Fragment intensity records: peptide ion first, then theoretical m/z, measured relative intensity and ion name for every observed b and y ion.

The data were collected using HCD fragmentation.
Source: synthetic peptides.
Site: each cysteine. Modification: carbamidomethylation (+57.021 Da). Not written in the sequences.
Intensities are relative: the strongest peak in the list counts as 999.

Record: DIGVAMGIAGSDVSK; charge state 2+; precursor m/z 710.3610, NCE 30
147.113 120 y1
229.118 380 b2
234.145 140 y2
286.140 999 b3
333.213 60 y3
385.208 260 b4
448.240 60 y4
456.245 210 b5
482.742 20 y10²⁺
535.272 70 y5
587.286 80 b6
592.294 330 y6
644.307 60 b7
663.331 559 y7
757.391 30 b8
776.415 160 y8
833.436 699 y9
964.477 470 y10
1035.514 799 y11
1134.582 40 y12
1191.604 190 y13

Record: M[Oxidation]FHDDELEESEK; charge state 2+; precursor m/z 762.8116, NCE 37
147.113 999 y1
276.155 250 y2
295.111 90 b2
363.187 889 y3
396.137 80 b6²⁺
432.170 280 b3
492.230 480 y4
547.197 130 b4
615.760 859 y10²⁺
621.273 350 y5
662.224 190 b5
689.294 120 y11²⁺
734.357 330 y6
791.266 430 b6
863.399 180 y7
904.351 290 b7
978.426 330 y8
1033.393 230 b8
1093.453 659 y9
1162.436 60 b9
1230.512 290 y10
1249.468 40 b10
1377.580 50 y11

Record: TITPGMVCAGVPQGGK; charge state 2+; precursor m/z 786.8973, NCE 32
147.113 40 y1
204.134 30 y2
215.139 410 b2
261.156 140 y3
316.187 130 b3
357.201 100 y8²⁺
389.214 30 y4
437.216 10 y9²⁺
486.267 999 y5
585.336 40 y6
601.301 10 b6
629.308 749 y13²⁺
642.357 150 y7
679.831 260 y14²⁺
713.394 160 y8
873.425 400 y9
972.493 180 y10
1103.534 50 y11
1160.555 100 y12
1257.608 320 y13
1358.656 60 y14

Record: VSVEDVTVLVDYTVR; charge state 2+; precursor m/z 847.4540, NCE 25
175.119 60 y1
187.108 120 b2
274.187 50 y2
286.176 60 b3
375.235 100 y3
415.219 130 b4
530.246 280 b5
538.298 180 y4
629.314 150 b6
653.325 430 y5
730.362 100 b7
752.394 519 y6
754.404 40 y13²⁺
829.430 100 b8
865.478 999 y7
942.514 80 b9
964.546 400 y8
1041.583 20 b10
1065.594 939 y9
1164.662 180 y10
1279.689 230 y11
1408.732 190 y12
1507.800 30 y13

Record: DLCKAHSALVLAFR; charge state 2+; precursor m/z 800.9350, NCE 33
175.119 330 y1
229.118 110 b2
322.187 40 y2
389.149 210 b3
393.224 40 y3
506.309 100 y4
507.298 30 y9²⁺
548.284 30 b10²⁺
588.281 280 b5
605.377 50 y5
606.864 160 y11²⁺
686.880 260 y12²⁺
718.461 90 y6
725.340 100 b6
743.422 150 y13²⁺
789.498 250 y7
876.530 639 y8
1013.589 999 y9
1084.626 709 y10
1212.721 120 y11

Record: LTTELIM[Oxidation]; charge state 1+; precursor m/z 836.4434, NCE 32
166.053 919 y1
215.139 290 b2
279.137 769 y2
316.187 60 b3
392.221 190 y3
445.229 999 b4
558.313 480 b5